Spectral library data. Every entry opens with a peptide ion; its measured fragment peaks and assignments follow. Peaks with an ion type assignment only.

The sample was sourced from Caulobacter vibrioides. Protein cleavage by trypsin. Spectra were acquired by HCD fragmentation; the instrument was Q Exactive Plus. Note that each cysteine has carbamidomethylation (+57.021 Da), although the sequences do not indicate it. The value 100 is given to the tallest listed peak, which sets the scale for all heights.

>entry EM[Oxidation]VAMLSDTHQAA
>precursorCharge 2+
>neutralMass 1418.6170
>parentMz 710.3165
       m/z      Abund        Ion
   110.072         24 immonium H
   213.087         25   b2-CH4SO
   259.074        100     b2-H2O
   266.125         30    int. HQ
   271.139         13     y3-H2O
   277.085         72         b2
   318.148         11 int. M[Oxidation]VA
   358.143         81     b3-H2O
   367.173         27   int. THQ
   376.152         11         b3
   413.185         44   y8-NH3++
   426.212         40         y4
   429.180         67     b4-H2O
   527.256         30         y5
   560.216         11     b5-H2O
   642.285         12         y6
   729.316         52         y7
   842.397         49         y8
   973.429         26         y9
  1044.469         26        y10
  1143.534         11        y11
$$$$
Confidence: very strong, 99%

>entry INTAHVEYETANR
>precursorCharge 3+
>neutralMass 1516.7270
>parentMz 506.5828
       m/z      Abund        Ion
   110.072        100 immonium H
   136.077         31 immonium Y
   175.119         53         y1
   228.135         13         b2
   310.150         23   int. TAH
   461.247         51         y4
   559.766         41       y9++
   590.291         32         y5
   753.341         21         y6
   882.387         82         y7
   981.458         38         y8
$$$$
Confidence: very strong, 99%

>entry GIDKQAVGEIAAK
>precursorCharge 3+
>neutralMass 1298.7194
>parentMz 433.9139
       m/z      Abund        Ion
   102.055         10 immonium E
   129.102         45     y1-H2O
   143.118        100         a2
   147.112         21         y1
   171.113         18         b2
   218.150         29         y2
   289.186         31         y3
   300.156         16   int. GEI
   402.272         22         y4
   414.234         10         b4
   542.293         14         b5
   588.335         61         y6
   613.329         38         b6
   758.437         10         y8
$$$$
Confidence: very strong, 99%